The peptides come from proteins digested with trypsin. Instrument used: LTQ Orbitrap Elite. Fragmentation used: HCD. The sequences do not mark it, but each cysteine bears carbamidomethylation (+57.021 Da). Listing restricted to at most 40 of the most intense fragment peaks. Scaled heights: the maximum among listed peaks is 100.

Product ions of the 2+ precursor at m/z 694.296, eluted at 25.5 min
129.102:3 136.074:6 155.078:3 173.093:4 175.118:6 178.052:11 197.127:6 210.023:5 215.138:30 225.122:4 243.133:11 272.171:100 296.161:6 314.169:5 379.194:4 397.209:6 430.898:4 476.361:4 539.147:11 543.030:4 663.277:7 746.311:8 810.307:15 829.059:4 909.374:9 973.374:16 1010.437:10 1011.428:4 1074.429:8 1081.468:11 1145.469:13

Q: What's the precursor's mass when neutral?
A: The m/z less the proton mass (1.00728), all multiplied by 2, is 1386.577 Da.

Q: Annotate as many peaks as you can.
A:
y1	175.118
y2	272.171
y5	663.277
y6	810.307
y7	973.374
y8	1074.429
y9	1145.469
b2	243.133
b3	314.169
y6-CH4SO	746.311
y7-CH4SO	909.374
b2-H2O	225.122
b3-H2O	296.161
b4-H2O	397.209
a2	215.138
int(AT)	173.093
int(M[Oxidation]M[Oxidation]ED)	539.147
Y immonium	136.074

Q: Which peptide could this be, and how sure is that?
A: ELATYM[Oxidation]M[Oxidation]EDPR - 99%

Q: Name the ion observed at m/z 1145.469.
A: Identity of m/z 1145.469: y9 - the last 9 residues (ATYMMEDPR), charge 1+.